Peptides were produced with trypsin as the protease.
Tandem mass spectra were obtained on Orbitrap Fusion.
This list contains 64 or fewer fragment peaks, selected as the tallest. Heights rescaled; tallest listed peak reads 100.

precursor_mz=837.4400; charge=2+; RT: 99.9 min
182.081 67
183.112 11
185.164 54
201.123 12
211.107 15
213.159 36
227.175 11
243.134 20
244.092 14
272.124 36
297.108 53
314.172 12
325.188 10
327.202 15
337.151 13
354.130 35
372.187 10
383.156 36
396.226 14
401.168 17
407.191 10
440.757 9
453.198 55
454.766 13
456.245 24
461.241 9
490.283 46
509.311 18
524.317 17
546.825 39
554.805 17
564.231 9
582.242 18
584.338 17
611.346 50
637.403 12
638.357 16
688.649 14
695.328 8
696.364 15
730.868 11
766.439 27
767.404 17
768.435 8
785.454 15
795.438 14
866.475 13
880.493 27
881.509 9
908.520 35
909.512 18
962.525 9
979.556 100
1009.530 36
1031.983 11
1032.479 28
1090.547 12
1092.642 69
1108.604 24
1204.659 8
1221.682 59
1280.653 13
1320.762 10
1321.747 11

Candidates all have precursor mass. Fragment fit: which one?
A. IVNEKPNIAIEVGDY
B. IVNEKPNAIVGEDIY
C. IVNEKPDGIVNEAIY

A: IVNEKPNIAIEVGDY. b and y ions with a match: 21 for A, 11 for B and 6 for C.

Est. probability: 0.99
Matched peaks: y1 = 182.081, a2 = 185.164, b2 = 213.159, int(IE) = 243.134, int(NE) = 244.092, int(VGD) = 272.124, y2 = 297.108, int(AIE) = 314.172, int(PNI) = 325.188, b3 = 327.202, y3 = 354.130, int(NEK) = 372.187, int(PNIA) = 396.226, int(EVGD) = 401.168, y4 = 453.198, b8++ = 454.766, b4 = 456.245, b9++ = 490.283, int(PNIAI) = 509.311, b10++ = 546.825, y5-H2O = 564.231, y5 = 582.242, b5 = 584.338, b11++ = 611.346, y6 = 695.328, b7 = 795.438, b8 = 908.520, b9-NH3 = 962.525, b9 = 979.556, y10 = 1090.547, b10 = 1092.642, b11-NH3 = 1204.659, b11 = 1221.682, b12 = 1320.762